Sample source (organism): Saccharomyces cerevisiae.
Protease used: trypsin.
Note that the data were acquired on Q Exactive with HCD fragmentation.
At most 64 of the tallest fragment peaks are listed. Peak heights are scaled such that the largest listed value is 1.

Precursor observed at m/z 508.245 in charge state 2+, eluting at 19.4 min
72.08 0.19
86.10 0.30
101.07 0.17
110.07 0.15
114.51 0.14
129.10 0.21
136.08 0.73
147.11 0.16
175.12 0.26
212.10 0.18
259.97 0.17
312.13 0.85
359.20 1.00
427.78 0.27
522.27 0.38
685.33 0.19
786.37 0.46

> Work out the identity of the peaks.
{"y1 +R": 175.12, "y3 +PS": 359.20, "y5 +YY": 685.33, "y6 +T": 786.37, "b2-H2O": 212.10, "a1": 101.07, "Y immonium": 136.08}

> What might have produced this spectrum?
QTTYYPSR [0.99]

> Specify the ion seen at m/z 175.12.
The annotation at m/z 175.12 is y1, which stands for the last residue (R), charge 1+.

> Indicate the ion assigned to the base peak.
Ion: y3. m/z: 359.20. Corresponds to the last 3 residues (PSR), charge 1+.